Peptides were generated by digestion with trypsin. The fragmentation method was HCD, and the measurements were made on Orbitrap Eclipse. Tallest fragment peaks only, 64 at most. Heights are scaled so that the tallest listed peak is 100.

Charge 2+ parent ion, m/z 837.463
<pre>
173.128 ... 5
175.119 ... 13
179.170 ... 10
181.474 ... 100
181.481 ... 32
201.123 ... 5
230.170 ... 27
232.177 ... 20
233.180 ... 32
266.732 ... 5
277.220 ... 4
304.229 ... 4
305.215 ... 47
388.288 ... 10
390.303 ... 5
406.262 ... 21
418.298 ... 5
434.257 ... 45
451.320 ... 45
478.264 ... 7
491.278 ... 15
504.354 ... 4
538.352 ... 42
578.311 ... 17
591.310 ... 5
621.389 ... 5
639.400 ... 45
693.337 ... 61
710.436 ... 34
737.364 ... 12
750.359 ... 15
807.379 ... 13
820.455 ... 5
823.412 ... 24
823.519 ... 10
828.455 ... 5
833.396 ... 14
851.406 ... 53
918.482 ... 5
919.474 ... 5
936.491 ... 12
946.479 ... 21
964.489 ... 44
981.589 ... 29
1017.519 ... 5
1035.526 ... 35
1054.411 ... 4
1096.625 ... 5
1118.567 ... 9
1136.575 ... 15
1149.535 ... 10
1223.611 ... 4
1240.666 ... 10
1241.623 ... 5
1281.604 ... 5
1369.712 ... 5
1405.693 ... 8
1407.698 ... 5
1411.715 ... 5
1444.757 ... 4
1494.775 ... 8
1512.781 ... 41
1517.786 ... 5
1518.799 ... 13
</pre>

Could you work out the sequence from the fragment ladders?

The precursor's neutral mass is 1672.911 Da, given m/z 837.463 and charge 2+.

Reading from the C-terminal end, the y series starts at water plus a proton (19.018):
y1 451.320: +432.302 = K(+304.21)
y2 538.352: +87.032 = S
y3 639.400: +101.048 = T
y4 710.436: +71.036 = A
y5 823.519: +113.083 = L/I
y7 981.589: +158.070 = possibly A + S, or G + T (order not shown)
y8 1096.625: +115.036 = D
y10 1240.666: +144.041 = possibly G + S (order not shown)
Subtracting the last y ion from MH+: 433.25 = E with the terminal +304.21

b series (read from the N-terminus; start 1.007, a proton):
b1 434.257: +433.250 = E with the terminal +304.21
b2 491.278: +57.021 = G
b3 578.311: +87.033 = S
b4 693.337: +115.026 = D
b5 750.359: +57.022 = G
b6 851.406: +101.047 = T
b7 964.489: +113.083 = L/I
b8 1035.526: +71.037 = A
b9 1136.575: +101.049 = T
b10 1223.611: +87.036 = S
Step from the last b ion to MH+ less water: 432.30 = K(+304.21)

It matches (+304.21)-EGSDGTLATSK(+304.21), which is 1672.913 Da by calculation. Note that the steps do not separate L from I.

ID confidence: 99%
Fragment ions: 451.320 -> y1, 538.352 -> y2, 639.400 -> y3, 710.436 -> y4, 823.519 -> y5, 981.589 -> y7, 1096.625 -> y8, 1240.666 -> y10, 434.257 -> b1, 491.278 -> b2, 578.311 -> b3, 693.337 -> b4, 750.359 -> b5, 851.406 -> b6, 964.489 -> b7, 1035.526 -> b8, 1136.575 -> b9, 1223.611 -> b10, 621.389 -> y3-H2O, 833.396 -> b6-H2O, 946.479 -> b7-H2O, 1017.519 -> b8-H2O, 1118.567 -> b9-H2O, 406.262 -> a1, 823.412 -> a6, 936.491 -> a7, 828.455 -> precursor-H2O++, 305.215 -> cleaved tag